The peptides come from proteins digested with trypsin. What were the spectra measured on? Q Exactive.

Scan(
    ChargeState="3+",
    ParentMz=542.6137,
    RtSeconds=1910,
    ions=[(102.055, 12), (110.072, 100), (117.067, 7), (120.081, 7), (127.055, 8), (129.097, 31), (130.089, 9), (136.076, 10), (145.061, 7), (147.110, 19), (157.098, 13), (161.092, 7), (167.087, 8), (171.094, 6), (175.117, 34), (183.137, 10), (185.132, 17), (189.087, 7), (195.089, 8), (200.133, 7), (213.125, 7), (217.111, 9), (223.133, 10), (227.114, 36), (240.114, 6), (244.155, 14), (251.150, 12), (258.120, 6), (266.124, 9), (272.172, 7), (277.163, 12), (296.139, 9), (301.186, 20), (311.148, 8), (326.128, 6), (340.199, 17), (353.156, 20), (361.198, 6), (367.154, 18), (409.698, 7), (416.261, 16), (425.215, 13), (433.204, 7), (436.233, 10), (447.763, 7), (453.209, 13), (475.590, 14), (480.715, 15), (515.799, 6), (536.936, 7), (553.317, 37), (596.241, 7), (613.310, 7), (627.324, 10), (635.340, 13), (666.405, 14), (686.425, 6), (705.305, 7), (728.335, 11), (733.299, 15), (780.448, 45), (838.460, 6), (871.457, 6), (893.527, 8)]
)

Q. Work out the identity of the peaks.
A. imm(E) at 102.055 | imm(H) at 110.072 | a2 at 117.067 | b2 at 145.061 | y1 at 175.117 | int. GH at 195.089 | int. HI at 251.150 | int. HQ at 266.124 | y4²⁺ at 277.163 | b7²⁺ at 367.154 | y3 at 416.261 | y11³⁺ at 475.590 | b9²⁺ at 480.715 | y8²⁺ at 515.799 | parent-NH3³⁺ at 536.936 | y4 at 553.317 | b6 at 596.241 | y10-H2O²⁺ at 635.340 | y5 at 666.405 | a7 at 705.305 | b7 at 733.299 | y6 at 780.448 | y7 at 893.527

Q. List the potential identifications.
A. GSGHQEHINIHQLR [almost certain, 99%]